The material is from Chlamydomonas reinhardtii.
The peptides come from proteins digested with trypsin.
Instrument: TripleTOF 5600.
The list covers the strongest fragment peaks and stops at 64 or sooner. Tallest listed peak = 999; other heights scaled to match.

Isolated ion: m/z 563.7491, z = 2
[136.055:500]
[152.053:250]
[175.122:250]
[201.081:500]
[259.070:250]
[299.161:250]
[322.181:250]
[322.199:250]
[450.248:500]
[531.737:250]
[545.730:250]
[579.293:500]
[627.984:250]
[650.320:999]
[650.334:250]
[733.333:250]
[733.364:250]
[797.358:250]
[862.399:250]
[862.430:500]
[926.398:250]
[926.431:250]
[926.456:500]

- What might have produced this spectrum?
  AEEM(+15.99)AEQFR (confident, 99%)

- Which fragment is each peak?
  m/z 175.12: y1
m/z 450.25: y3
m/z 579.29: y4
m/z 650.32: y5
m/z 797.36: y6
m/z 926.40: y7
m/z 733.36: y6-CH4SO

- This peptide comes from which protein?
  Ribosomal protein S1 homologue (S1, Q70DX8), residues 399 to 407.